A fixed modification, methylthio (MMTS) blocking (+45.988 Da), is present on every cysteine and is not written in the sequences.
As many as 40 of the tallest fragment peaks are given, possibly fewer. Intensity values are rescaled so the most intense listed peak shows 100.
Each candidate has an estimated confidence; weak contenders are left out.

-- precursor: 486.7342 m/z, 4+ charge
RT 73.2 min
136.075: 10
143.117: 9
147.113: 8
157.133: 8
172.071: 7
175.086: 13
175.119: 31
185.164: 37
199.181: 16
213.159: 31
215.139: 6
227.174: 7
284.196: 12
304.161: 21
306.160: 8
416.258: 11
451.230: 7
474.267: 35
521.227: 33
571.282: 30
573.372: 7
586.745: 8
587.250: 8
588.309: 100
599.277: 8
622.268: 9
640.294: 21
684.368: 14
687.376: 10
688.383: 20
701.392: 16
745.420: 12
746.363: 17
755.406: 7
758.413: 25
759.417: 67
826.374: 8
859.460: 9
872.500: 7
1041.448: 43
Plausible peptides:
1) KIHDTSDEDMAINGLER	90%
PTMs: none
Theoretical neutral mass: 1942.9055 Da
Intensity explained: 48%
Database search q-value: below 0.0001
Protein match: Inorganic phosphate transporter PHO84 (PHO84, P25297)
Protein positions: 298-314
Precursor neutral mass: 1942.908 Da
Residues whose order the peaks leave open: K1-D9, G14-L15
Assigned peaks:
ion	m/z
y1	175.12
y2	304.16
y4	474.27
y5	588.31
y6	701.39
b9	1041.45
b9²⁺	521.23
b10²⁺	586.75
b11²⁺	622.27
y5-NH3	571.28
y6-NH3	684.37
y7-NH3	755.41
internal NG	172.07
b10²⁺ iso1	587.25

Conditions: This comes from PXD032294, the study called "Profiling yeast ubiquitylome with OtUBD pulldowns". Sample species: Saccharomyces cerevisiae. Sample conditions: material: whole cell lysate, affinity pulldown eluate; medium: YPD; time: mid-exponential phase. Cleavage enzyme: trypsin. MS instrument: Q Exactive.